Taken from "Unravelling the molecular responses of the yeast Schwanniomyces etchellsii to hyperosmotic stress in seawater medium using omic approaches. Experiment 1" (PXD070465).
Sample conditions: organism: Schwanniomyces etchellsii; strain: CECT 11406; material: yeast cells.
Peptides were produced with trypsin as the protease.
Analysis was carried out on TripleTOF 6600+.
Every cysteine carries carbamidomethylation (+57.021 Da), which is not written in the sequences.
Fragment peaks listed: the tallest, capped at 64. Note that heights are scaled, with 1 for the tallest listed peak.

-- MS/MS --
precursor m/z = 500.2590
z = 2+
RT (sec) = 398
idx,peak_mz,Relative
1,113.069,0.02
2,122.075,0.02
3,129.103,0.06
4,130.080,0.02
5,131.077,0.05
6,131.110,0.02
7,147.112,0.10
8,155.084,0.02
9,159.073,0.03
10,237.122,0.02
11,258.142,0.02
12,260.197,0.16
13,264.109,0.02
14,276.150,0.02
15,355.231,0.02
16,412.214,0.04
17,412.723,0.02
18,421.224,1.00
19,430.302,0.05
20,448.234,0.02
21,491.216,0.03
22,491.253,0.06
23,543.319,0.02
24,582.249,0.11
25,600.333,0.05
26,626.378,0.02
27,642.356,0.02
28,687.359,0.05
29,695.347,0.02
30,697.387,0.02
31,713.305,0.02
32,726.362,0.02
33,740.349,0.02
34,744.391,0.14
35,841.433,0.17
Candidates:
* GTPGSGPADIK (confidence 99%)
Formula: C42H70N12O16; Theoretical neutral mass: 998.5033 Da; Error: +0.2 ppm; Backbone bonds with an ion: 7 of 10; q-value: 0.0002; Residues whose order the peaks leave open: G1-T2, P7-D9
Peaks accounted for:
y1-H2O: 129.103
y1: 147.112
y2: 260.197
y9-H2O^2: 412.214
y9^2: 421.224
precursor-H2O^2: 491.253
y5: 543.319
y6: 600.333
y7: 687.359
y8: 744.391
y9: 841.433